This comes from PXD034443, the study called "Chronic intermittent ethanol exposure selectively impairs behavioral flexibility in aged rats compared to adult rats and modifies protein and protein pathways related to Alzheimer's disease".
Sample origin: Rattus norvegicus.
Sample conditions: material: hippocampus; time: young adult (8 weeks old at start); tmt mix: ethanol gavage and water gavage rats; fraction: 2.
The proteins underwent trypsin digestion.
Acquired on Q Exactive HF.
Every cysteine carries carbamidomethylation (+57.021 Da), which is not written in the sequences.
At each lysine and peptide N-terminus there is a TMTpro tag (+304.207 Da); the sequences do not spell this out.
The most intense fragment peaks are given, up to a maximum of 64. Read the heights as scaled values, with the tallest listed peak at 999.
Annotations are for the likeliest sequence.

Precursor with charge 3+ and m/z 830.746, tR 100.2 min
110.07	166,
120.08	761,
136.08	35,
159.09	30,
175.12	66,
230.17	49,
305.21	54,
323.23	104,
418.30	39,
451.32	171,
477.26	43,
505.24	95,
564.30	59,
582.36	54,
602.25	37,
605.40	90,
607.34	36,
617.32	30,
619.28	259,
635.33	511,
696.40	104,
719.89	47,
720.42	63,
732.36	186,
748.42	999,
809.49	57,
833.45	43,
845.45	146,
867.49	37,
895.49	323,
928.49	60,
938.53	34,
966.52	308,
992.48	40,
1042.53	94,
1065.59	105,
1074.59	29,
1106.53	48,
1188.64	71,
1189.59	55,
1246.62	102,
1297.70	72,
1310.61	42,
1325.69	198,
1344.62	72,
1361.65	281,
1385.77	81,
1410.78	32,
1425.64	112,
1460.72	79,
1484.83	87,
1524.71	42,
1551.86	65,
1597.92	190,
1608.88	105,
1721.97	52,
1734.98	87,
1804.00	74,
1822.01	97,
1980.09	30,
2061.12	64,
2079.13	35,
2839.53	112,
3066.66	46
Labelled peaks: [(175.12, "y1"), (505.24, "y5"), (619.28, "y6"), (732.36, "y7"), (845.45, "y8"), (992.48, "y9"), (1106.53, "y10"), (1310.61, "y12"), (1425.64, "y13"), (1524.71, "y14"), (477.26, "b2"), (564.30, "b3"), (635.33, "b4"), (748.42, "b5"), (895.49, "b6"), (966.52, "b7"), (1065.59, "b8"), (602.25, "y6-NH3"), (928.49, "y9-CH4SO"), (1042.53, "y10-CH4SO"), (1189.59, "y11-CH4SO"), (1246.62, "y12-CH4SO"), (1361.65, "y13-CH4SO"), (1460.72, "y14-CH4SO"), (617.32, "b4-H2O"), (607.34, "a4"), (720.42, "a5"), (867.49, "a6"), (938.53, "a7"), (120.08, "imm. F"), (305.21, "tag ion")]
Possible sequences:
#1 GDSALFAVN(deam)GFNM(ox)LINGGSER - 99%
PTMs: deamidation on N9 and oxidation on M13 | Elemental formula: C101[13C]7H169N27[15N]2O36S | Monoisotopic mass: 2489.2181 Da | Matched intensity: 66% | Cleavages seen: 15 of 20 | Protein match: Microtubule-associated protein 1B (Map1b, P15205) | Species: Rattus norvegicus | Observed mass: 2489.216 Da